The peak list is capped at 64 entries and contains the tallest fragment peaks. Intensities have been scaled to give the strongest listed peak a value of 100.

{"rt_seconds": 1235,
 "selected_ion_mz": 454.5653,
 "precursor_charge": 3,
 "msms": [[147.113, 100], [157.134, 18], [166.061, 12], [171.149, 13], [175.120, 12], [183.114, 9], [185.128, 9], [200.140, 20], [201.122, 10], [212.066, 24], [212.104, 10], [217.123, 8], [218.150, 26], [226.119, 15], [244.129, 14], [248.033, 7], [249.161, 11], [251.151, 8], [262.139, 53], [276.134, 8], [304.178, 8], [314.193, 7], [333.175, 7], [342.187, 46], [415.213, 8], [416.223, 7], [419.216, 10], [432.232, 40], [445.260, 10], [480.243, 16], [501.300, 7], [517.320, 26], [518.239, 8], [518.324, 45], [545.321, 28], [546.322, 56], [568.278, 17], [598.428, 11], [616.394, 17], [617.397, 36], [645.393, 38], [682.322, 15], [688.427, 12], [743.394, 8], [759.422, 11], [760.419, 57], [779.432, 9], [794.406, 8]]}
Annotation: 147.113 y1; 200.140 y2-18; 201.122 y2-17; 218.150 y2; 276.134 b5-17^2; 314.193 a3; 333.175 y3; 342.187 b3; 480.243 y4; 568.278 b5; 682.322 b6; 794.406 y7
Sequence: ARNPENTVFDAK
ID confidence: secure, 99%
PTMs: none
Formula: C58H92N18O20
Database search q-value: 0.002
Precursor neutral mass: 1360.674 Da

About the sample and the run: Recorded for this sample: organism: Plasmodium falciparum. The protein sample was treated with trypsin for digestion. MS/MS fragmentation: HCD.